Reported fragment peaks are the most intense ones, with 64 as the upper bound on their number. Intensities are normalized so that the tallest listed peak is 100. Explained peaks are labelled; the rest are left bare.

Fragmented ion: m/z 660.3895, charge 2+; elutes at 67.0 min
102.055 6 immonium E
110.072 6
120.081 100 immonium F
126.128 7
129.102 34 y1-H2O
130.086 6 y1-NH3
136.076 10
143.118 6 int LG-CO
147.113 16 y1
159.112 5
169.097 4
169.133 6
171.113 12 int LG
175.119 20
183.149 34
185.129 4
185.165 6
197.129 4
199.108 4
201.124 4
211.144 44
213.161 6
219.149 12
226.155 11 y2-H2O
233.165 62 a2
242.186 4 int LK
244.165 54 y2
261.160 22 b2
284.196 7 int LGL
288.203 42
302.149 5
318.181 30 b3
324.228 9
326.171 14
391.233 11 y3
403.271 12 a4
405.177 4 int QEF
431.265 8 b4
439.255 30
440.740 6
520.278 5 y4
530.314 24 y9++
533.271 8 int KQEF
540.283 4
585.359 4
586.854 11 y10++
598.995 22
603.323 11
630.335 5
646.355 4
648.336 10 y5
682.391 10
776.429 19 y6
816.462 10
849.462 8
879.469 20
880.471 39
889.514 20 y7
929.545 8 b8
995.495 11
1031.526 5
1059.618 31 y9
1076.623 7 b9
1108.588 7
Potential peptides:
1. FLGLLKQEFPK, 50%
2. FLGILKQEFPK, 50%
I/L variants: identical fragment masses.
Measured neutral mass: 1318.764 Da

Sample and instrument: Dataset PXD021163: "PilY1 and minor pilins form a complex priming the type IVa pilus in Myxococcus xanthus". Organism: Myxococcus xanthus DK 1622. Conditions of this sample: strain: DK1622 derivative. Digestion: trypsin. These spectra were measured on Q Exactive.